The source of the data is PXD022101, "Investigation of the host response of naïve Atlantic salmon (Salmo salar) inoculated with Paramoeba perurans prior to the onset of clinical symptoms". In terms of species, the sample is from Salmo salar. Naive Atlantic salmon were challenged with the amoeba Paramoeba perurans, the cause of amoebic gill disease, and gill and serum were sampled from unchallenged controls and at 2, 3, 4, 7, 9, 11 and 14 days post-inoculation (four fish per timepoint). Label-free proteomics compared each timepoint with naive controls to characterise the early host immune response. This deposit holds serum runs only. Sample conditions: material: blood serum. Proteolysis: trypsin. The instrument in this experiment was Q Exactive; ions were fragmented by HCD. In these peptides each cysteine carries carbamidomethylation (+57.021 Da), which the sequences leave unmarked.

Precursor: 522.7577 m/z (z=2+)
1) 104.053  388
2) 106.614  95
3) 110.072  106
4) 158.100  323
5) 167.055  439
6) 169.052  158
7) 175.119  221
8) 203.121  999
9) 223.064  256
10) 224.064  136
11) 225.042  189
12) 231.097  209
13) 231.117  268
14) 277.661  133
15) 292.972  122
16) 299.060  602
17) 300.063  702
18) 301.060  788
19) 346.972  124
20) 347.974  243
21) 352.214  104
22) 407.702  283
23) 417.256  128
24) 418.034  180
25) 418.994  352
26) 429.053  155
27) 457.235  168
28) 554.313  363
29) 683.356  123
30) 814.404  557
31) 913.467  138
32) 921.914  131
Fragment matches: imm. M 104.053, imm. H 110.072, y1 175.119, a2 203.121, b2 231.117, y4^2+ 277.661, y6^2+ 407.702, y3 417.256, y7^2+ 457.235, y4 554.313, y5 683.356, y6 814.404, y7 913.467
Possible identities:
1. MVMEHNKR (firm, 99%)
Molecular formula: C42H73N15O12S2; Mass error: +0.4 ppm; Bonds covered: 6 of 7; Protein's organism: Salmo salar; Neutral mass: 1043.501 Da; Order not shown by the fragments: N6-K7